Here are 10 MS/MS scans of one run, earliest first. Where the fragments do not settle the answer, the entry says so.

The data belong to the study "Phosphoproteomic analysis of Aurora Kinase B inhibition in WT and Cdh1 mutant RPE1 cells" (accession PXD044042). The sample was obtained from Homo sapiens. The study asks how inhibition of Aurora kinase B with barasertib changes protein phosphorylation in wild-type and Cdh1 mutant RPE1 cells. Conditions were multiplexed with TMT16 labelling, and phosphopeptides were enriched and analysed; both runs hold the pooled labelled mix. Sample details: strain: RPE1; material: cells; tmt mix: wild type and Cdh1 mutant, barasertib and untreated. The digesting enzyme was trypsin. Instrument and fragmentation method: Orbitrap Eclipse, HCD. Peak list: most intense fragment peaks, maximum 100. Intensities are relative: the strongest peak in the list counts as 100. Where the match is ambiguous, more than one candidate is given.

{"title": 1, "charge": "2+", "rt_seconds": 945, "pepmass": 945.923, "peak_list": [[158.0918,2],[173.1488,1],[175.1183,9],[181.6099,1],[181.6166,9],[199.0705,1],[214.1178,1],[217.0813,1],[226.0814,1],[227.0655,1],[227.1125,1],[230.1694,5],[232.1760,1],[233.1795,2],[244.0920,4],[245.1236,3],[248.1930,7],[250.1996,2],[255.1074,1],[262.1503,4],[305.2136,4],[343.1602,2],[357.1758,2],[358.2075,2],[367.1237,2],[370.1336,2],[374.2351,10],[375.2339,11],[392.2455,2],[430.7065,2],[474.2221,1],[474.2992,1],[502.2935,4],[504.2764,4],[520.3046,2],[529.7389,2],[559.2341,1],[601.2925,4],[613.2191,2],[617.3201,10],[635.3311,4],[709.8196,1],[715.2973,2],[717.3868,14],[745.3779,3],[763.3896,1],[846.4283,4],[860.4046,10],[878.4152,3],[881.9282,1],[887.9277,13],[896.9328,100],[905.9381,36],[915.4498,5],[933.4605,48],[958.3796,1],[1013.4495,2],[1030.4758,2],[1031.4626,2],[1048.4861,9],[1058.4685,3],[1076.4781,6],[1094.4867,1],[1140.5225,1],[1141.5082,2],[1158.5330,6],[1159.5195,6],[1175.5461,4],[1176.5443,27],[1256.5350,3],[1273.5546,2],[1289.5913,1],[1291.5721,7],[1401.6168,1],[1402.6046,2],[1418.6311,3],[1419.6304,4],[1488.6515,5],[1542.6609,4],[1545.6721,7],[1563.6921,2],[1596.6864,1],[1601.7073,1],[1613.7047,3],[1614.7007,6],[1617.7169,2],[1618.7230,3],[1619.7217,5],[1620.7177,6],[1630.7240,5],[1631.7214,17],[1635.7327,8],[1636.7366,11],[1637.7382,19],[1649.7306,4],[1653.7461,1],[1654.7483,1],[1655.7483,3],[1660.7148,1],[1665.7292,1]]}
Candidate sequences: {"[TMTpro]-S[Phospho]QDQDSEVNELSR": "99%"}
Theoretical neutral mass: 1889.8329 Da | Source protein: Zinc finger CCCH domain-containing protein 18 (ZC3H18, Q86VM9) | Protein's organism: Homo sapiens | Precursor neutral mass: 1889.831 Da
Fragment assignments:
precursor-H3PO4++	896.9328
y8+	933.4605
y10+	1176.5443
y6+	717.3868
y3+	375.2339
b3-H3PO4+	617.3201
b5-H3PO4+	860.4046
y1+	175.1183
y9+	1048.4861
y11+	1291.5721
y10-NH3+	1159.5195
b7-H3PO4+	1076.4781
y10-H2O+	1158.5330
y8-H2O+	915.4498
cleaved tag	305.2136
y7+	846.4283
y2+	262.1503
y12+	1419.6304
internal QD	244.0920
y5-NH3+	601.2925
b2-H3PO4+	502.2935
y4+	504.2764
b8-H3PO4+	1175.5461
y2-NH3+	245.1236
b10-H3PO4+	1418.6311
b4-H3PO4+	745.3779
internal EVN	343.1602
y3-NH3+	358.2075
y12-NH3+	1402.6046
y1-NH3+	158.0918
y9-NH3+	1031.4626
y11-H2O+	1273.5546
b3+	715.2973
y9-H2O+	1030.4758
internal NEL	357.1758
b9-H3PO4+	1289.5913
y12-H2O+	1401.6168
b5+	958.3796
internal VN	214.1178
internal SE-H2O	199.0705
internal SE	217.0813

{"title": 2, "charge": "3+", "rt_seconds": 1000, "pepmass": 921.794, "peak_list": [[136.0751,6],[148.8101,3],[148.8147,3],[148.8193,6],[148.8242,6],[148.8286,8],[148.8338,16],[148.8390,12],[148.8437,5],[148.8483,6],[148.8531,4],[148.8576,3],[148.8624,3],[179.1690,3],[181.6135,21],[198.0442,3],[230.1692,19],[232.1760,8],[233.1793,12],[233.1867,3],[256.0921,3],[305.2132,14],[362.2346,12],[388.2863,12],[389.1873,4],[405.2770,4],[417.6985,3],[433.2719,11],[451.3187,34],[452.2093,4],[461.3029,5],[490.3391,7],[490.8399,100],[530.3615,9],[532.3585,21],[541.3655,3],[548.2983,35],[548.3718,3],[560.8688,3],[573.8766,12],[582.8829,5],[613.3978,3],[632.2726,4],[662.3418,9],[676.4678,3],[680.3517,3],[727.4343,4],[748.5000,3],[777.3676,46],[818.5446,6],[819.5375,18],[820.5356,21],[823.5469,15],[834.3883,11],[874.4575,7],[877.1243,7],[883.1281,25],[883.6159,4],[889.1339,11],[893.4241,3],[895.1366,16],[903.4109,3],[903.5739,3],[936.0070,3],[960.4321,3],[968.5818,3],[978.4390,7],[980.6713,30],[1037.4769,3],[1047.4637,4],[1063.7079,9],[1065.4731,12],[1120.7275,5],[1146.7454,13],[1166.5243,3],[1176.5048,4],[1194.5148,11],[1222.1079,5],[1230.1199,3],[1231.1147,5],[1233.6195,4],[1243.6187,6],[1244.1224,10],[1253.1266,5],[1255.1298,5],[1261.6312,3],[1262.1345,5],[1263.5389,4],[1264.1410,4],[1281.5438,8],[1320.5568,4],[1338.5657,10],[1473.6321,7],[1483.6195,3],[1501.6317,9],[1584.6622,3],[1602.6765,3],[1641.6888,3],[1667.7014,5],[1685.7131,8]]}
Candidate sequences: {"[TMTpro]-GADNDGSGSESGYTT[Phospho]PK[TMTpro]K[TMTpro]": "99%"}
Theoretical neutral mass: 2762.3582 Da | Source protein: FMR1-interacting protein NUFIP2 (NUFIP2, Q7Z417) | Protein's organism: Homo sapiens | Precursor neutral mass: 2762.360 Da
Fragment assignments:
y3++	490.8399
b5+	777.3676
b3+	548.2983
y1+	451.3187
y3+	980.6713
y4-H3PO4++	532.3585
cleaved tag	305.2132
b1+	362.2346
b9+	1065.4731
b2+	433.2719
b6+	834.3883
precursor-H3PO4+++	889.1339
b10+	1194.5148
b12+	1338.5657
b4+	662.3418
y4-H3PO4+	1063.7079
b13+	1501.6317
internal PK[TMTpro]	530.3615
b15-H3PO4+	1685.7131
b11+	1281.5438
b8+	978.4390
a13+	1473.6321
immonium Y	136.0751
y5-H3PO4++	582.8829
a2+	405.2770
b12-H2O+	1320.5568
y2+	883.6159
b11-H2O+	1263.5389
b10-H2O+	1176.5048
b9-H2O+	1047.4637
a10+	1166.5243
a9+	1037.4769
b8-H2O+	960.4321
b13-H2O+	1483.6195
b7-H2O+	903.4109
b14-H2O+	1584.6622
b14+	1602.6765

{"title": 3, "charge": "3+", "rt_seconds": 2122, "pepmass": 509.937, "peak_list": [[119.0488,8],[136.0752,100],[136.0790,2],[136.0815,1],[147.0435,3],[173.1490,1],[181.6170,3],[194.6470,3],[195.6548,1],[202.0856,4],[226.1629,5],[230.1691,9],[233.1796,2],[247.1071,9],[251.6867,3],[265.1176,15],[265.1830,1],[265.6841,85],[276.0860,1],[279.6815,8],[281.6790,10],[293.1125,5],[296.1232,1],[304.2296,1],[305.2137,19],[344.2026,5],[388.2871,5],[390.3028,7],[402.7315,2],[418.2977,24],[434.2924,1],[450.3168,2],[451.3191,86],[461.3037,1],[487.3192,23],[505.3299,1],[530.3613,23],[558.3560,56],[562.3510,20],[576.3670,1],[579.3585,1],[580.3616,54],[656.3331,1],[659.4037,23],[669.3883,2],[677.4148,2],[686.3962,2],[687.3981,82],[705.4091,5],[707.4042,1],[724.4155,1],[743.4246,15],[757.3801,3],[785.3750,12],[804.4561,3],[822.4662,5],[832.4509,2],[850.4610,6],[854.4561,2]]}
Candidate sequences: {"[TMTpro]-LS[Phospho]AEYEK[TMTpro]": "99%"}
Theoretical neutral mass: 1526.7879 Da | Source protein: A-kinase anchor protein 12 (AKAP12, Q02952) | Protein's organism: Homo sapiens | Precursor neutral mass: 1526.789 Da
Fragment assignments:
immonium Y	136.0752
y1+	451.3191
b4-H3PO4+	687.3981
b3-H3PO4+	558.3560
y2+	580.3616
b1+	418.2977
b2-H3PO4+	487.3192
y2-H2O+	562.3510
cleaved tag	305.2137
internal EY-CO	265.1176
y3+	743.4246
b4+	785.3750
y2-H2O++	281.6790
a1+	390.3028
b5-H3PO4+	850.4610
internal EY	293.1125
y1++	226.1629
a4+	757.3801
y4-H2O+	854.4561
y1-NH3+	434.2924
b3+	656.3331

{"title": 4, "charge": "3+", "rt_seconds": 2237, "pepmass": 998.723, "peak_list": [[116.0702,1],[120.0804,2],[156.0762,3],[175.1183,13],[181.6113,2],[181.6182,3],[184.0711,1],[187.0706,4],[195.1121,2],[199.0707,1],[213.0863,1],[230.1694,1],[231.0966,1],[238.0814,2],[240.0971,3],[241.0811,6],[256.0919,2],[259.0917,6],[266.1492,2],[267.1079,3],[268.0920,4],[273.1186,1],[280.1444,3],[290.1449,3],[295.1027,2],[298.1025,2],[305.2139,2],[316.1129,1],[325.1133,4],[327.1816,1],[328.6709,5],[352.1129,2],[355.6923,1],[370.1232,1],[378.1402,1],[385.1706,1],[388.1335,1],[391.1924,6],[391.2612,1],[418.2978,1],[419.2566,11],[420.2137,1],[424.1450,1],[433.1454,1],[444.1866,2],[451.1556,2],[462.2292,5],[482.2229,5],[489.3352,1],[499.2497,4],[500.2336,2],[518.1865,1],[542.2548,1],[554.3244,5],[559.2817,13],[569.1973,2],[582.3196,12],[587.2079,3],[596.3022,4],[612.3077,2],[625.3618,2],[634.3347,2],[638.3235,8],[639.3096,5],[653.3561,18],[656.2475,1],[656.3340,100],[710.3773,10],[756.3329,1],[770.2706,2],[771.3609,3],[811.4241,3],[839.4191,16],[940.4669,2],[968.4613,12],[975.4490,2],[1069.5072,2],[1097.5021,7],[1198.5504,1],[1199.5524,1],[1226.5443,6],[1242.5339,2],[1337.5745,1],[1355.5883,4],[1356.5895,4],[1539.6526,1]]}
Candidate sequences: {"[TMTpro]-NYAGEEEEEGSGS[Phospho]S[Phospho]EGFDPPATDR": "35%", "[TMTpro]-NYAGEEEEEGS[Phospho]GSS[Phospho]EGFDPPATDR": "35%", "[TMTpro]-NYAGEEEEEGS[Phospho]GS[Phospho]SEGFDPPATDR": "30%"}
Source protein: Y-box-binding protein 3 (YBX3, P16989) | Protein's organism: Homo sapiens | Precursor neutral mass: 2993.147 Da
Fragment assignments for the leading candidate:
y6+	656.3340
b3+	653.3561
b5+	839.4191
y1+	175.1183
y5+	559.2817
b2+	582.3196
b6+	968.4613
b1+	419.2566
b4+	710.3773
y6-H2O+	638.3235
b7+	1097.5021
internal EE-H2O	241.0811
y3+	391.1924
b8+	1226.5443
internal EE	259.0917
internal PPATD	482.2229
y4+	462.2292
y6-NH3+	639.3096
y6++	328.6709
a2+	554.3244
b9+ isotope	1356.5895
internal GE	187.0706
b9+	1355.5883
a5+	811.4241
y5++	280.1444
y2+	290.1449
y7+	771.3609
a3+	625.3618
internal PPA	266.1492
y9+	975.4490
immonium F	120.0804
a6+	940.4669
internal PP	195.1121
internal GEE-H2O	298.1025
a7+	1069.5072
cleaved tag	305.2139
y2-NH3+	273.1186
y5-NH3+	542.2548
b9-H2O+	1337.5745
internal DP	213.0863
a1+	391.2612
internal EE-CO	231.0966
internal EEE-H2O	370.1232
a8+ isotope	1199.5524
a8+	1198.5504
internal PATD	385.1706
internal GEE	316.1129
internal EEE	388.1335

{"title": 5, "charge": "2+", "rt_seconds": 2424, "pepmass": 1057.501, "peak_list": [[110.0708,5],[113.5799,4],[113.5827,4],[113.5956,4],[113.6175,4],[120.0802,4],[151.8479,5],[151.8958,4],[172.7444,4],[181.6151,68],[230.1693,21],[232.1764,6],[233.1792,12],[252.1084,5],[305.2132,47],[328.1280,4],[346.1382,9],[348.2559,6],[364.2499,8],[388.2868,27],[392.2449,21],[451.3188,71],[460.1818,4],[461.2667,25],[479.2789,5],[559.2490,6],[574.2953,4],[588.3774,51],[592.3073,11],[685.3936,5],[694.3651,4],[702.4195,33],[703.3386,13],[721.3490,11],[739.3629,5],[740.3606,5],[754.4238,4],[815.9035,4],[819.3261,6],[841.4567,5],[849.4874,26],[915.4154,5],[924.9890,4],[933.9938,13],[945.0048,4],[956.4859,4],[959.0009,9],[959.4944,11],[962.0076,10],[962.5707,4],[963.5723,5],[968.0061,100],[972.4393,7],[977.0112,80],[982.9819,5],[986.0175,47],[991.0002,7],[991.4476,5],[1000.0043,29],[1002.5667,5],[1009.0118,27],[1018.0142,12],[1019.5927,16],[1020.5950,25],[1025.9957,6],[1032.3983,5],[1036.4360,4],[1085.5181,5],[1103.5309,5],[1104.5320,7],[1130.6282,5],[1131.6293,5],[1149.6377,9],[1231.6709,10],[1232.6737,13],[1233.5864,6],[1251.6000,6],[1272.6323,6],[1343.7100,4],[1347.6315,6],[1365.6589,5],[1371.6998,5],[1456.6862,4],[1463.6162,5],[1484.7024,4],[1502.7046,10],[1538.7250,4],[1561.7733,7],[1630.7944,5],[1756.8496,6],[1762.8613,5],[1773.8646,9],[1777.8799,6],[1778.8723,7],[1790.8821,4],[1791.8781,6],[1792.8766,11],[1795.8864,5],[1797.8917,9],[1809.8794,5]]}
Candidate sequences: {"[TMTpro]-SS[Phospho]MEM[Oxidation]EGIFNHK[TMTpro]": "98%"}
Theoretical neutral mass: 2112.9871 Da | Source protein: Triple functional domain protein (TRIO, O75962) | Protein's organism: Homo sapiens | Precursor neutral mass: 2112.987 Da
Fragment assignments:
y1+	451.3188
y2+	588.3774
cleaved tag	305.2132
y3+	702.4195
y4+	849.4874
b2-H3PO4+	461.2667
b1+	392.2449
y6+	1019.5927
y8-CH4SO+ isotope	1232.6737
b4-H3PO4+	721.3490
b3-H3PO4+	592.3073
y8-CH4SO+	1231.6709
a1+	364.2499
b4+	819.3261
b2+	559.2490
immonium H	110.0708
y7-H2O+ isotope	1131.6293
y3-NH3+	685.3936
y6-NH3+	1002.5667
y5+ isotope	963.5723
y7-H2O+	1130.6282
y10-NH3+	1538.7250
immonium F	120.0802
y5+	962.5707

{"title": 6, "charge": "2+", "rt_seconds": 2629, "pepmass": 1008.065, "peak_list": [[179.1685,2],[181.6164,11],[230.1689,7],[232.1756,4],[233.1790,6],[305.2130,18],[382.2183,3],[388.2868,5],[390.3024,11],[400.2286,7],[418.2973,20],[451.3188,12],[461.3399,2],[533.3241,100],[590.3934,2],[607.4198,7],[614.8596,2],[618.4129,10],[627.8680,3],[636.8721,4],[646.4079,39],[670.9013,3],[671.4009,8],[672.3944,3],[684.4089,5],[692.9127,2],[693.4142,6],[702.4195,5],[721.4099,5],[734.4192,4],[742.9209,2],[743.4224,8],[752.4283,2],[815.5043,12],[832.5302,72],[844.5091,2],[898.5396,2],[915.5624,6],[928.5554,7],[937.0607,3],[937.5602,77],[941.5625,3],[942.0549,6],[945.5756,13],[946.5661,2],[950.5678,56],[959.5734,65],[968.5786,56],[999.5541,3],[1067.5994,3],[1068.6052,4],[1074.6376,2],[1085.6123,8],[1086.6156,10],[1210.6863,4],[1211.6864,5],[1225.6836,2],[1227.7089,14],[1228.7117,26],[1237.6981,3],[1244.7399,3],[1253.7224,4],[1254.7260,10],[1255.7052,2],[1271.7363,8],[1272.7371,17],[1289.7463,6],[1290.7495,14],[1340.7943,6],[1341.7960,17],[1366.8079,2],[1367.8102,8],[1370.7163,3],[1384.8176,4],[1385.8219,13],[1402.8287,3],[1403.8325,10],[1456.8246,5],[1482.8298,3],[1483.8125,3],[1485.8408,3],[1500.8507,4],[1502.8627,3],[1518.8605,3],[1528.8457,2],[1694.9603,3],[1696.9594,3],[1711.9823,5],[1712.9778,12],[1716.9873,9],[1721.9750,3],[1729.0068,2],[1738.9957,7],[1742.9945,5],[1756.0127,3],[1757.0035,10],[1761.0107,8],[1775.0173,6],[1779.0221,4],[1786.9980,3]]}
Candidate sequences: {"[TMTpro]-LDIPTGTT[Phospho]PQRK[TMTpro]": "95%"}
Theoretical neutral mass: 2014.1109 Da | Source protein: Kinesin-like protein KIF11 (KIF11, P52732) | Protein's organism: Homo sapiens | Precursor neutral mass: 2014.115 Da
Fragment assignments:
b2+	533.3241
y4+	832.5302
b3+	646.4079
b1+	418.2973
cleaved tag	305.2130
y1+	451.3188
y4-NH3+	815.5043
a1+	390.3024
a3+	618.4129
b8-H3PO4+ isotope	1086.6156
y9-H3PO4+	1271.7363
b8-H3PO4+	1085.6123
y2+	607.4198
y5-H3PO4+	915.5624
y10-H3PO4+	1384.8176
internal PQR	382.2183
precursor-NH3++	999.5541
y10-H3PO4++	692.9127
b5+	844.5091
y2-NH3+	590.3934

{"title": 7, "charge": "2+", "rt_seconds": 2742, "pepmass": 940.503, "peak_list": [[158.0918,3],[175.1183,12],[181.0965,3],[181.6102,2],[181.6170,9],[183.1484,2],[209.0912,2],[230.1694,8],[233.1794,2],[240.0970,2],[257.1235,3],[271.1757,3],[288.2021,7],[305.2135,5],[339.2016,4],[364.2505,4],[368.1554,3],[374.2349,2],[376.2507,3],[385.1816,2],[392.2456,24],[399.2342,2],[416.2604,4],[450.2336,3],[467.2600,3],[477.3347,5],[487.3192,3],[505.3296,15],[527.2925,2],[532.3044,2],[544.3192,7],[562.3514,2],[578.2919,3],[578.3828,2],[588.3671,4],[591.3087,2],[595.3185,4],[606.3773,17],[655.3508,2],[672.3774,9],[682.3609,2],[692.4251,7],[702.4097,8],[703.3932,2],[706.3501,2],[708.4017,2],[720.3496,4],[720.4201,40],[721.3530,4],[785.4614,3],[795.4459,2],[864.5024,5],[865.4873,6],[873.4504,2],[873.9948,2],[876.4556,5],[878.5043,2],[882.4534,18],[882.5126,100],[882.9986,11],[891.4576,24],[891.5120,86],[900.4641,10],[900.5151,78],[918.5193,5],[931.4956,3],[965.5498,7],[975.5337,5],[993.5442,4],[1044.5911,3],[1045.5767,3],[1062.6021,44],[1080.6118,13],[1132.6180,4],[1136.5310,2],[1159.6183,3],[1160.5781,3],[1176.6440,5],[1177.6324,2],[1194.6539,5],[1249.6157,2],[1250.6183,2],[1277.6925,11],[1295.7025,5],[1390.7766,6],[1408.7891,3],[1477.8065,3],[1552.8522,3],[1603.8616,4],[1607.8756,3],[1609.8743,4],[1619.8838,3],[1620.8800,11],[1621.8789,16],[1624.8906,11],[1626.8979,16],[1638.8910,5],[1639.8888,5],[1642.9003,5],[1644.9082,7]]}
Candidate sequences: {"[TMTpro]-SLTNPT[Phospho]PIQQQLR": "99%"}
Theoretical neutral mass: 1878.9889 Da | Source protein: Ras GTPase-activating protein nGAP (RASAL2, Q9UJF2) | Protein's organism: Homo sapiens | Precursor neutral mass: 1878.991 Da
Fragment assignments:
y7+	882.5126
precursor-H3PO4++	891.5120
b6-H3PO4+	900.5151
y9-H3PO4+	1062.6021
b4+	720.4201
b1+	392.2456
b3+	606.3773
b2+	505.3296
y1+	175.1183
y11-H3PO4+	1277.6925
y5+	672.3774
b4-H2O+	702.4097
y2+	288.2021
y4+	544.3192
y8-H3PO4+	965.5498
a4+	692.4251
y7-NH3+	865.4873
y12-H3PO4+	1390.7766
cleaved tag	305.2135
a2+	477.3347
y10-H3PO4+	1176.6440
internal PIQ	339.2016
internal PIQQQ	595.3185
y3+	416.2604
b3-H2O+	588.3671
a1+	364.2505
y1-NH3+	158.0918
internal PIQQ	467.2600
y9+	1160.5781
b2-H2O+	487.3192
y2-NH3+	271.1757
precursor-H2O++	931.4956
y6+	785.4614
internal QQ	257.1235
y4-NH3+	527.2925
y5-NH3+	655.3508
internal PIQQQL	708.4017
y3-NH3+	399.2342
internal QQQ	385.1816
a3+	578.3828
b4-NH3+	703.3932

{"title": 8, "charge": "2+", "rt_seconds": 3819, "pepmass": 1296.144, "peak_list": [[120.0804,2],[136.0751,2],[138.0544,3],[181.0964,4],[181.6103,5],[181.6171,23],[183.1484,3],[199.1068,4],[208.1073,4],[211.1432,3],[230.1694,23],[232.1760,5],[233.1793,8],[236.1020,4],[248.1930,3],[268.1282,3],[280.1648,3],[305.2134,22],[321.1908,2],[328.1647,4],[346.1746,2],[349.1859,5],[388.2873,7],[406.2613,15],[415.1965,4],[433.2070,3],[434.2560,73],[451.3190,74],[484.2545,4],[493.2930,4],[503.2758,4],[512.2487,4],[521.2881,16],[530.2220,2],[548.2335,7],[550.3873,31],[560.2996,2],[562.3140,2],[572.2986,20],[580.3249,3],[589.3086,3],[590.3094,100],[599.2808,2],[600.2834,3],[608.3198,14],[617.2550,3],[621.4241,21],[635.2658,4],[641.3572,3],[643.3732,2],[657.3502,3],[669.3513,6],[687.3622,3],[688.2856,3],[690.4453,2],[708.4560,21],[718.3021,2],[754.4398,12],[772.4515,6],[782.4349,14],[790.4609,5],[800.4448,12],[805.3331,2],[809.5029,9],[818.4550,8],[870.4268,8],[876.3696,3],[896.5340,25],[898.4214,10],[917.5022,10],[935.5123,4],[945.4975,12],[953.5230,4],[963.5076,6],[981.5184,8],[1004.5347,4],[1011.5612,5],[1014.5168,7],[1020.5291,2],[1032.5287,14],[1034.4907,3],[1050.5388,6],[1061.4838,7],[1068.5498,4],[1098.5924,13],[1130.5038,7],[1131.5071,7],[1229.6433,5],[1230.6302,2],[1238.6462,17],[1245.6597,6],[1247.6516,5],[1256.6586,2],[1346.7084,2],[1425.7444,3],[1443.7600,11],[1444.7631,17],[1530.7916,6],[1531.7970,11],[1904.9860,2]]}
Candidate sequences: {"[TMTpro]-ESS[Phospho]PLYSPTFSDSTSAVK[TMTpro]": "98%"}
Theoretical neutral mass: 2590.2701 Da | Source protein: Microtubule-associated protein 1B (MAP1B, P46821) | Protein's organism: Homo sapiens | Precursor neutral mass: 2590.273 Da
Fragment assignments:
b3-H3PO4+	590.3094
y1+	451.3190
b1+	434.2560
y2+	550.3873
y6+	896.5340
cleaved tag	305.2134
y3+	621.4241
y4+	708.4560
y11+ isotope	1444.7631
b2+	521.2881
a1+	406.2613
y8+	1098.5924
b5-H3PO4+	800.4448
y11+	1443.7600
y12+ isotope	1531.7970
b5+	898.4214
y5+	809.5029
a5+	870.4268
internal PTFSD	548.2335
b7-H2O+ isotope	1131.5071
b7-H2O+	1130.5038
b6+	1061.4838
y12+	1530.7916
b6-H3PO4+	963.5076
b7-H3PO4+	1050.5388
y9+	1245.6597
y7+	1011.5612
internal PT-H2O	181.0964
a2+	493.2930
b2-H2O+	503.2758
internal PTFSDS	635.2658
internal PTF-H2O	328.1647
internal PT	199.1068
internal SPTF	433.2070
b3+	688.2856
y11-H2O+	1425.7444
internal PL-CO	183.1484
internal PL	211.1432
b4-H3PO4+	687.3622
immonium F	120.0804
y4-H2O+	690.4453
y10+	1346.7084
internal PTF	346.1746
immonium Y	136.0751

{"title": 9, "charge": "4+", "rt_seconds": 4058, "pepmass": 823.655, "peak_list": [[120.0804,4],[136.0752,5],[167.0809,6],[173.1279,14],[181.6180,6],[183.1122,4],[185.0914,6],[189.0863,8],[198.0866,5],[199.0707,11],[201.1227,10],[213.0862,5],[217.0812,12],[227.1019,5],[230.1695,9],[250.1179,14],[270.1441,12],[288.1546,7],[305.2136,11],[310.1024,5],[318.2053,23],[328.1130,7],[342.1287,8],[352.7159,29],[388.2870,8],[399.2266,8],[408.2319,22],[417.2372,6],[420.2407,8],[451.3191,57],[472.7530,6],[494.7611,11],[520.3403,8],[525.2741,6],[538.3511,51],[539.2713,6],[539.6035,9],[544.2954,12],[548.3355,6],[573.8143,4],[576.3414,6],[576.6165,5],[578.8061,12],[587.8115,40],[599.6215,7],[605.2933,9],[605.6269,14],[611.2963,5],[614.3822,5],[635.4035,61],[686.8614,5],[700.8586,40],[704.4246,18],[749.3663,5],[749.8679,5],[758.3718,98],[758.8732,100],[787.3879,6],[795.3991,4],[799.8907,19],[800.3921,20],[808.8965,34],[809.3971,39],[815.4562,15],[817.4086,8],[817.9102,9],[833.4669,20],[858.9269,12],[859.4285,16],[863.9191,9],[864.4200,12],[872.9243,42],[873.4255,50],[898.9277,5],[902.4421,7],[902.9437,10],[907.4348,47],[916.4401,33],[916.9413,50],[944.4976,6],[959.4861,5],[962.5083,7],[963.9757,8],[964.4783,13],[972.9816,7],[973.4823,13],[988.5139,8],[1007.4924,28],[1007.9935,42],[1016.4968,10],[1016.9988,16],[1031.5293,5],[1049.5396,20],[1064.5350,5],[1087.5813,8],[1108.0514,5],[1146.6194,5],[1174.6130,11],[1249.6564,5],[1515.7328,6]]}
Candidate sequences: {"[TMTpro]-DRWPEVSPEDTQSLSLSEES[Phospho]PSK[TMTpro]": "99%"}
Theoretical neutral mass: 3290.5841 Da | Source protein: Microtubule-associated protein 1A (MAP1A, P78559) | Protein's organism: Homo sapiens | Precursor neutral mass: 3290.591 Da
Fragment assignments:
b10++ isotope	758.8732
b10++	758.3718
y3+	635.4035
y1+	451.3191
y2+	538.3511
b12++ isotope	873.4255
b13++ isotope	916.9413
b13-H2O++	907.4348
b12++	872.9243
b15-NH3++	1007.9935
b9++	700.8586
b7++	587.8115
b11++ isotope	809.3971
b11++	808.8965
b13++	916.4401
y4-H3PO4++	352.7159
b15-H2O++	1007.4924
y3++	318.2053
y5-H3PO4+	833.4669
b11-H2O++ isotope	800.3921
y7-H3PO4+	1049.5396
b11-H2O++	799.8907
y4-H3PO4+	704.4246
b15++ isotope	1016.9988
internal SL-CO	173.1279
b14++ isotope	973.4823
b14-NH3++	964.4783
internal DT	217.0812
internal SLS-H2O	270.1441
b12-H2O++ isotope	864.4200
b6++	544.2954
b7-H2O++	578.8061
cleaved tag	305.2136
b7+	1174.6130
b5++	494.7611
internal DT-H2O	199.0707
b15++	1016.4968
internal SL	201.1227
b12-H2O++	863.9191
internal PED	342.1287
b1+	420.2407
y2-H2O+	520.3403
b14-H2O++	963.9757
internal DT-CO	189.0863
b5+	988.5139
b6+	1087.5813
internal SLS	288.1546
y6-H3PO4+	962.5083
b14++	972.9816
y5-H3PO4++	417.2372
y7-H3PO4++	525.2741
internal SP-H2O	167.0809
b10+	1515.7328
internal SP	185.0914
b2+	576.3414
b17-NH3++	1108.0514
b10-H2O++ isotope	749.8679
b10-H2O++	749.3663
internal PE	227.1019
b16-NH3++	1064.5350
a7+	1146.6194
y9-H3PO4+	1249.6564
internal SL-H2O	183.1122

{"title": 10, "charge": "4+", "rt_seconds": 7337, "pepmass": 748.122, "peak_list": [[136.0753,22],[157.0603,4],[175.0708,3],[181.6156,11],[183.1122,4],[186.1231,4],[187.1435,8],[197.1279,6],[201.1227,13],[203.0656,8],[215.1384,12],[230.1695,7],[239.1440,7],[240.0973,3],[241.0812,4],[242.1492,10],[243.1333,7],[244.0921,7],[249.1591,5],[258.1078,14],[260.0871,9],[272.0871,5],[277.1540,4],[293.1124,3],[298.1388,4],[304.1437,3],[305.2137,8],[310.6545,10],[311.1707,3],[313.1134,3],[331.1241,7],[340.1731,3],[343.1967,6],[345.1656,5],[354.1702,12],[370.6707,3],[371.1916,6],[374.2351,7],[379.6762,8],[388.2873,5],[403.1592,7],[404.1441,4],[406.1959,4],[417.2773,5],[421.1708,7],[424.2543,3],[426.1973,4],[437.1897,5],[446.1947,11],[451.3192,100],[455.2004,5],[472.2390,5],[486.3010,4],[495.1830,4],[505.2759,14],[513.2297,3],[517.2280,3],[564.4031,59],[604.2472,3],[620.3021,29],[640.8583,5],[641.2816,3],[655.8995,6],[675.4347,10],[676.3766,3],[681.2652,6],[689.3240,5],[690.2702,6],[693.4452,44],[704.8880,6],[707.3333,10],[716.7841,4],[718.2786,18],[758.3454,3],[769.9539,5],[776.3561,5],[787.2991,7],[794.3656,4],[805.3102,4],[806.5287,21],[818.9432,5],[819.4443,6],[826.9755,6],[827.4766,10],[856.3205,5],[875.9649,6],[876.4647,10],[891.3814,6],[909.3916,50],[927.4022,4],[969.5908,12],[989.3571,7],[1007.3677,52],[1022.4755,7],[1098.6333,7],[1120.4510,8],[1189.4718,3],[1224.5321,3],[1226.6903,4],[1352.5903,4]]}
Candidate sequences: {"[TMTpro]-S[Phospho]MDSSDLSDGAVTLQEYLELK[TMTpro]": "99%"}
Theoretical neutral mass: 2988.4536 Da | Source protein: ARF GTPase-activating protein GIT1 (GIT1, Q9Y2X7) | Protein's organism: Homo sapiens | Precursor neutral mass: 2988.459 Da
Fragment assignments:
y1+	451.3192
y2+	564.4031
b6+	1007.3677
b6-H3PO4+	909.3916
y3+	693.4452
b3-H3PO4+	620.3021
immonium Y	136.0753
y4+	806.5287
b3+	718.2786
b2-H3PO4+	505.2759
internal QE	258.1078
internal LS	201.1227
internal TL	215.1384
y5+	969.5908
y3-H2O+	675.4347
b4-H3PO4+	707.3333
internal LQ	242.1492
internal SDG	260.0871
cleaved tag	305.2137
b7+	1120.4510
internal TL-CO	187.1435
internal DS	203.0656
internal LE	243.1333
b7-H3PO4+	1022.4755
internal QEY	421.1708
y6+	1098.6333
internal QEY-H2O	403.1592
internal SDGA	331.1241
internal DGA	244.0921
b6-H2O+	989.3571
b4-H2O+	787.2991
internal TL-H2O	197.1279
internal LQE	371.1916
internal TLQ	343.1967
internal YL-CO	249.1591
internal TLQE	472.2390
b4+	805.3102
internal EYL	406.1959
y7+	1226.6903
b5-H3PO4+	794.3656
internal SS-H2O	157.0603
internal LS-H2O	183.1122
b11-H3PO4+	1352.5903
internal YL	277.1540
b9-H3PO4+	1224.5321
internal EY	293.1124
internal QE-H2O	240.0973
internal SS	175.0708
b8-H2O+	1189.4718